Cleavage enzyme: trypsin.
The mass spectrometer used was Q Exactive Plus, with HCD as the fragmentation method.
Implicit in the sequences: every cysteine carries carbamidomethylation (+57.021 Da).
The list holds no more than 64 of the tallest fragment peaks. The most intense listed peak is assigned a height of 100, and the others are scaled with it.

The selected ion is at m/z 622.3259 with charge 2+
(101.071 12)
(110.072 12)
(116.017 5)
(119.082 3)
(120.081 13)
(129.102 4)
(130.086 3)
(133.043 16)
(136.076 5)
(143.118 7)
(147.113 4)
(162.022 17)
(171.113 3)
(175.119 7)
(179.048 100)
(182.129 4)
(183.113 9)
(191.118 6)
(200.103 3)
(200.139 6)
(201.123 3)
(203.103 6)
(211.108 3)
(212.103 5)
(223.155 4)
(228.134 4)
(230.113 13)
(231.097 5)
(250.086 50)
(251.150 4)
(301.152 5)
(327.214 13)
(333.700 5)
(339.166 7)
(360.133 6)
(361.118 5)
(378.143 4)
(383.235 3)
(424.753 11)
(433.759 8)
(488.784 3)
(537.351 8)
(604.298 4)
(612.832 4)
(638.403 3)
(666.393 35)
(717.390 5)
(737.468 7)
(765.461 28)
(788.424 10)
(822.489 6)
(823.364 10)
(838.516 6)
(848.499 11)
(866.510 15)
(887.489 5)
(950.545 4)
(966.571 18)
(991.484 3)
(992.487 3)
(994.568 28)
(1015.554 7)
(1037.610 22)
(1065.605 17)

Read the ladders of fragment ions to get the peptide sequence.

The precursor ion at m/z 622.3259 carries charge 2+, so its neutral mass is 1242.637 Da.

The y ladder begins at 19.018 (water plus a proton) and is read from the C-terminus:
y1 179.048: +160.030 = C(+57.02)
y2 250.086: +71.038 = A
y3 378.143: +128.057 = Q
Subtract the last y ion from the whole peptide (MH+): 865.50 = a stretch of undetermined residues

b ladder, read from the N-terminal end, beginning with a proton (1.007):
b2 171.113: +170.106 = a gap, perhaps A + V, or G + L/I
b3 327.214: +156.101 = R
b5 537.351: +210.137 = a gap, perhaps L/I + P
b6 666.393: +129.042 = E
b7 765.461: +99.068 = V
b8 866.510: +101.049 = T
b9 994.568: +128.058 = Q
b10 1065.605: +71.037 = A
Going from the last b ion to the whole peptide (MH+ minus water): 160.03 = C(+57.02)

From these steps alone: [170.106 Da]R[210.137 Da]EVTQAC.

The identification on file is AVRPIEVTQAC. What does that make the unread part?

- AV: calculated 170.106, observed 170.106
- PI: calculated 210.137, observed 210.137
Calculated mass 1242.639 Da; observed 1242.637 Da.

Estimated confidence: 99%
Explained peaks: y1 (179.048), y2 (250.086), y3 (378.143), b2 (171.113), b3 (327.214), b5 (537.351), b6 (666.393), b6(2+) (333.700), b7 (765.461), b7(2+) (383.235), b8 (866.510), b8(2+) (433.759), b9 (994.568), b10 (1065.605), y3-18 (360.133), y3-17 (361.118), b8-18 (848.499), b8-18(2+) (424.753), b9-18(2+) (488.784), a2 (143.118), a6 (638.403), a7 (737.468), a8 (838.516), a9 (966.571), a10 (1037.610), internal VT-18 (183.113), internal QA (200.103), internal VT (201.123), internal TQ-18 (212.103), internal TQ (230.113), internal TQA (301.152), Imm-Q (101.071), Imm-C(cam) (133.043)